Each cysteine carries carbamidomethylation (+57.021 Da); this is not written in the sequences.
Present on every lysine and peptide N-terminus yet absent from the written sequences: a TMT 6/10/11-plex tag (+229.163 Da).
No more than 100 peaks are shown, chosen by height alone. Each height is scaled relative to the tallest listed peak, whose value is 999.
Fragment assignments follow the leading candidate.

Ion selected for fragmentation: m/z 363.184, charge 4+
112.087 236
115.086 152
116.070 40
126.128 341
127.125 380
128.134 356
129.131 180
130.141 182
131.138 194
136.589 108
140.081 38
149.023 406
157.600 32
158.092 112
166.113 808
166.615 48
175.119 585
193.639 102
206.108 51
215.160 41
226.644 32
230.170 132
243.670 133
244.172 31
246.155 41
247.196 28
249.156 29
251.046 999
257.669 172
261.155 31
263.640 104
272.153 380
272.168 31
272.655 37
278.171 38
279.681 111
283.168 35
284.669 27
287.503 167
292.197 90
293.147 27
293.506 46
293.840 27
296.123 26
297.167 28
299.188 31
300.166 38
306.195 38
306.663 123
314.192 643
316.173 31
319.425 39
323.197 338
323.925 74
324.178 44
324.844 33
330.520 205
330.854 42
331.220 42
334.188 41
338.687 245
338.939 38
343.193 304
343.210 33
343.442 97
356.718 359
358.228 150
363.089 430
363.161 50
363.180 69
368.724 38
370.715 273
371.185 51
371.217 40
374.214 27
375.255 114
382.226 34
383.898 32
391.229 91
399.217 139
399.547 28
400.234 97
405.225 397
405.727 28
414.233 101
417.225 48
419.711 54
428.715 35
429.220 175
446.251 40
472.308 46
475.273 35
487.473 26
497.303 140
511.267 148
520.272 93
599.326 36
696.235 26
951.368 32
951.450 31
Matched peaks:
175.119,y1
331.220,y2
166.113,y2(2+)
446.251,y3
272.153,y4(2+)
358.228,b1
257.669,b2(2+)
306.195,b3(2+)
370.715,b4(2+)
158.092,y1-17
314.192,y2-17
157.600,y2-17(2+)
429.220,y3-17
263.640,y4-17(2+)
306.663,y5-98(2+)
371.185,y6-98(2+)
419.711,y7-98(2+)
497.303,b2-17
249.156,b2-17(2+)
405.225,b5-98(2+)
511.267,b7-98(2+)
338.687,precursor-98(4+)
112.087,immonium R-17
230.170,tag ion
126.128,tag reporter
127.125,tag reporter
128.134,tag reporter
129.131,tag reporter
130.141,tag reporter
131.138,tag reporter
166.615,y2(2+) iso1
272.655,y4(2+) iso1
338.939,precursor-98(4+) iso1
371.217,b4(2+) iso1
405.727,b5-98(2+) iso1
Best candidate: QRPES(+79.97)PDRR - 99%
Mods: phosphorylation on S5; Formula: C53[13C]4H98N20[15N]O21P; Cleavages seen: 8 of 8; Source protein: Uncharacterized protein (CHLRE_08g358561v5, A0A2K3DGA2); Protein's organism: Chlamydomonas reinhardtii; Observed mass: 1448.707 Da

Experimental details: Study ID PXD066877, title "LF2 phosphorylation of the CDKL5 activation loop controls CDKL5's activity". Taxonomy: Chlamydomonas reinhardtii. Conditions of this sample: method: TMT 6-plex, Q Exactive Plus. Digested with trypsin. Note that fragmentation was by HCD.